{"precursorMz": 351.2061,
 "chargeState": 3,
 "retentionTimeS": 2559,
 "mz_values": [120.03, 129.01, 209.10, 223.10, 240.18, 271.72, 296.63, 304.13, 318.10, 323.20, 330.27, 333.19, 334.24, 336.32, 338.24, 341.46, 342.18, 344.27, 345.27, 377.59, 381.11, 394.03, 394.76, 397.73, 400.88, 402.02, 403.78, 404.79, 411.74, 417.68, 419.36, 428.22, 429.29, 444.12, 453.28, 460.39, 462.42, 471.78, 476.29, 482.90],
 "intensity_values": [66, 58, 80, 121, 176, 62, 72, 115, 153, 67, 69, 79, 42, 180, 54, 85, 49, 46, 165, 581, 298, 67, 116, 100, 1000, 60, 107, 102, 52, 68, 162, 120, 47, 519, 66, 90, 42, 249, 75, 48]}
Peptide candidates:
- HLH(+57.02)FTLVK 30%
- H(+57.02)LHFTLVK 15%
- (+57.02)-HLHFTLVK 15%
- none of these 40%
Measured neutral mass: 1050.596 Da
Annotated peaks for the first candidate:
120.03,imm. F
223.10,a2+ or b3++
304.13,y5++
345.27,precursor-H2O+++
394.76,b6-H2O++
400.88,y6++
403.78,b6++
444.12,b7-H2O++
453.28,b7++
460.39,y4+

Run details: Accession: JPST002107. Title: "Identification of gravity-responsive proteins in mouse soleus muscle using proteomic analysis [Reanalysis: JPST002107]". The sample was sourced from Mus musculus. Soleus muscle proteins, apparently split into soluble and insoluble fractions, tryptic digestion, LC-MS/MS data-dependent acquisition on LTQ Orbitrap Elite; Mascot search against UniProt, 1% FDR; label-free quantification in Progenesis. Cleaved with trypsin. Recorded with CID fragmentation (instrument: LTQ Orbitrap Elite). Expect fragment mass errors of up to 0.5 m/z.